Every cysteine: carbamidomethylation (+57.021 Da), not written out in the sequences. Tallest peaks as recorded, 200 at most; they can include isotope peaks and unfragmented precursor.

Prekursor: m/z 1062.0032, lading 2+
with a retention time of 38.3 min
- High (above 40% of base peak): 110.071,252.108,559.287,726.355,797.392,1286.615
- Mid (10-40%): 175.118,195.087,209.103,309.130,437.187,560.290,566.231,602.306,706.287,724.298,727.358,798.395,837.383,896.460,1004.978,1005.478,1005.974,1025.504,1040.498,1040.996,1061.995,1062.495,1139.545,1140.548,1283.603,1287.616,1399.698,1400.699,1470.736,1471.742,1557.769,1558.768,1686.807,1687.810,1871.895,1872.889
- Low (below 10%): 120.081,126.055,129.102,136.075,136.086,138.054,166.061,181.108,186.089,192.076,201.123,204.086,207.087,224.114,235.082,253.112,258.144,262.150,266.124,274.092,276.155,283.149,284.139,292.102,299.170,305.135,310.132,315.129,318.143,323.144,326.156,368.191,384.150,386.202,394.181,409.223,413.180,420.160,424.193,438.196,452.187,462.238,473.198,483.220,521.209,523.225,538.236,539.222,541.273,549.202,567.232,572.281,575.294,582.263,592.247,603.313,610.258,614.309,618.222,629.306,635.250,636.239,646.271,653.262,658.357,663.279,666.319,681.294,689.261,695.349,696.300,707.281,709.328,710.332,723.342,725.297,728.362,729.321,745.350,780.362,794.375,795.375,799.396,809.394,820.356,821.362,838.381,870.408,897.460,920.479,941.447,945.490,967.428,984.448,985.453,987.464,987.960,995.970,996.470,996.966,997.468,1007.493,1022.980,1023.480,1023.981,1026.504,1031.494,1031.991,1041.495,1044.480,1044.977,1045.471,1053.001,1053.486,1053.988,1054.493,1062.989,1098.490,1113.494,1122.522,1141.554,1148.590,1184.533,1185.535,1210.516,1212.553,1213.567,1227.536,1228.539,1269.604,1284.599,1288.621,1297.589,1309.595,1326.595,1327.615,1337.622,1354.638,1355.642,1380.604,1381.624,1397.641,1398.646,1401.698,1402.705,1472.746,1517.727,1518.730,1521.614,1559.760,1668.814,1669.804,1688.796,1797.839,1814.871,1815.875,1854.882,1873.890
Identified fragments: 726.355 (y6); 1286.615 (y11); 252.108 (b2); 110.071 (imm(H)); 797.392 (y7); 1004.978 (y18²⁺); 727.358 (y6 13C); 1287.616 (y11 13C); 1005.478 (y18²⁺ 13C); 1557.769 (y14); 1399.698 (y12); 1871.895 (y17); 1139.545 (y10); 309.130 (b3); 896.460 (y8); 1872.889 (y17 13C); 566.231 (b5); 837.383 (b8); 1062.495 (parent²⁺ 13C); 437.187 (b4); 1558.768 (y14 13C); 706.287 (b7-H2O); 1400.699 (y12 13C); 798.395 (y7 13C); 724.298 (b7); 1686.807 (y15); 1470.736 (y13); 1061.995 (parent²⁺); 1140.548 (y10 13C); 1025.504 (y9); 1687.810 (y15 13C); 175.118 (y1); 1005.974 (y18²⁺ 13C2); 1471.742 (y13 13C); 195.087 (int(HG)); 224.114 (a2); 653.262 (b6); 262.150 (y2); 1053.486 (parent-NH3²⁺); 709.328 (y6-NH3); 897.460 (y8 13C); 452.187 (int(HGQE)); 1397.641 (b13); 820.356 (b8-NH3); 1288.621 (y11 13C2); 1814.871 (y16); 996.470 (y18-NH3²⁺); 1053.988 (parent-NH3²⁺ 13C); 1873.890 (y17 13C2); 1326.595 (b12); 984.448 (b9); 323.144 (int(HGQ)); 1227.536 (b11); 635.250 (b6-H2O); 1062.989 (parent²⁺ 13C2); 549.202 (b5-NH3); 996.966 (y18-NH3²⁺ 13C); 1815.875 (y16 13C); 629.306 (y5); 567.232 (b5 13C); 838.381 (b8 13C); 1380.604 (b13-NH3); 995.970 (y18-H2O²⁺); 1398.646 (b13 13C); 1026.504 (y9 13C); 420.160 (b4-NH3); 780.362 (y7-NH3); 1559.760 (y14 13C2); 253.112 (b2 13C); 636.239 (b6-NH3); 186.089 (int(GQ)); 985.453 (b9 13C); 728.362 (y6 13C2); 1210.516 (b11-NH3); 1054.493 (parent-NH3²⁺ 13C2); 725.297 (b7 13C); 1053.001 (parent-H2O²⁺); 1401.698 (y12 13C2); 1402.705 (y12 13C3); 572.281 (y4); 1472.746 (y13 13C2); 1797.839 (y16-NH3); 315.129 (int(GQE)); 1098.490 (b10); 696.300 (a7); 809.394 (a8); 997.468 (y18-NH3²⁺ 13C2); 538.236 (a5); 1228.539 (b11 13C); 710.332 (y6-NH3 13C); 136.075 (imm(Y)); 967.428 (b9-NH3); 1141.554 (y10 13C2); 1122.522 (y10-NH3); 821.362 (b8-NH3 13C); 799.396 (y7 13C2); 318.143 (int(PGY)); 1007.493 (y9-H2O); 310.132 (b3 13C); 120.081 (imm(F))
Best hit: [+43.0058]-AHGQESAIFNEVAPGYFSR, 99%
Calculated monoisotopic mass: 2121.9868 Da
Share of listed intensity explained: 70%
Backbone bonds with an ion: 17 of 18
Source protein: Secreted and transmembrane protein 1 (SECTM1, Q8WVN6)
Location: 70-88
Species: Homo sapiens
Measured neutral mass: 2121.992 Da
Order not fixed by the main ion series: Y16-F17

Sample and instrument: Taxonomy: Homo sapiens. The sample: material: urine; clinical group: healthy; extract: protein fraction (ultrafiltration retentate, digested); fraction: fraction 3-5; method: LC-MS/MS, Q Exactive. MS/MS fragmentation: HCD.